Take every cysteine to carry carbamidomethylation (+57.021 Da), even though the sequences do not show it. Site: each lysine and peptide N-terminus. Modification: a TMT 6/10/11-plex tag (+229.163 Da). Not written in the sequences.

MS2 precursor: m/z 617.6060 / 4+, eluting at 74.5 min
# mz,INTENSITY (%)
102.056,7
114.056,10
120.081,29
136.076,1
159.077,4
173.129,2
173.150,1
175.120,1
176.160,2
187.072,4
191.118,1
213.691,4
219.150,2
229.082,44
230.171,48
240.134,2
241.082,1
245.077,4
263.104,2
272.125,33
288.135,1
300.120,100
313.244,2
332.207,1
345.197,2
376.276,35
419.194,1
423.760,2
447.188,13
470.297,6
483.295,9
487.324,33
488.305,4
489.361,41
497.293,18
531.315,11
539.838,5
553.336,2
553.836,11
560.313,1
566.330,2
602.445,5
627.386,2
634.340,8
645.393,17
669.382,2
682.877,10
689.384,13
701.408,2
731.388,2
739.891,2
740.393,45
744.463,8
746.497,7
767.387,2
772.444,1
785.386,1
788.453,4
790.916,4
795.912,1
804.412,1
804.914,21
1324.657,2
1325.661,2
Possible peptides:
1) DKSGFIEEDELGSILK (prob. 99%)
PTMs: only the fixed ones
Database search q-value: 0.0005
Precursor neutral mass: 2466.395 Da
Residues whose order the peaks leave open: K2-G4, G12-S13
Peak identities: 102.056 is Imm-E, 120.081 is Imm-F, 230.171 is intact tag, 345.197 is b1, 376.276 is y1, 423.760 is b4²⁺, 489.361 is y2, 497.293 is b5²⁺, 553.836 is b6²⁺, 602.445 is y3, 682.877 is b8²⁺, 731.388 is b9-H2O²⁺, 740.393 is b9²⁺, 746.497 is y5, 795.912 is b10-H2O²⁺, 804.914 is b10²⁺

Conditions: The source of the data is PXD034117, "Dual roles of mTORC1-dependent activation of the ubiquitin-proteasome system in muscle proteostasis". Sample species: Mus musculus. Experimental condition: material: skeletal muscle. The peptides result from digestion with trypsin. Instrument | Q Exactive HF.